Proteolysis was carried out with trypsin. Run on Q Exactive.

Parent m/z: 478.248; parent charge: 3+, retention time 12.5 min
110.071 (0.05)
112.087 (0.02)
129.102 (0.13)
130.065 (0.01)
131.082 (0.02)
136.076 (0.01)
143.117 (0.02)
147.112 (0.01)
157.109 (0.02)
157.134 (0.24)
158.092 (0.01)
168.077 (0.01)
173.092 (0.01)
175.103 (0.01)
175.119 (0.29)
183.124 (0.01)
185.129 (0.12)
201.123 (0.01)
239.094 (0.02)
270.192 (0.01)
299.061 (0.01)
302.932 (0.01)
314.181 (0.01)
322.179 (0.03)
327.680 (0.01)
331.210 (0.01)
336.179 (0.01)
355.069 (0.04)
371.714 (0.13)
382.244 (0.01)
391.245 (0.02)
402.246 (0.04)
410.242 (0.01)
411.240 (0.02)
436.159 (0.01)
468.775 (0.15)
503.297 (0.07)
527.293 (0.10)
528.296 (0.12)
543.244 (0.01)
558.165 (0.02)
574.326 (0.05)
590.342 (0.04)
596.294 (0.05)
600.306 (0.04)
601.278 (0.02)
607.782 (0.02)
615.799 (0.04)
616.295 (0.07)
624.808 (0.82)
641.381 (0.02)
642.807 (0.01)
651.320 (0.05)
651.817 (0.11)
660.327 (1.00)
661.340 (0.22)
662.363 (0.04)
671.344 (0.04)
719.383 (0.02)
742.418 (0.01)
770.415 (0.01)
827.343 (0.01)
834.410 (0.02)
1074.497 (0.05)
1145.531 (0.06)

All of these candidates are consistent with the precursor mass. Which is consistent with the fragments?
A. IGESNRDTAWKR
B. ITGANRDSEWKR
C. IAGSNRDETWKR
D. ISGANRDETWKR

Option C, IAGSNRDETWKR. The number of matched b and y ions is 2 for A, 2 for B, 8 for C and 6 for D.

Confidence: firm, 99%
Annotated peaks:
112.087	imm(R-NH3)
157.109	y1-H2O
157.134	a2
158.092	y1-NH3
175.119	y1
185.129	b2
590.342	y4
596.294	y9++
615.799	y10-H2O++
616.295	y10-NH3++
624.808	y10++
651.320	y11-H2O++
651.817	y11-NH3++
660.327	y11++
719.383	y5
834.410	y6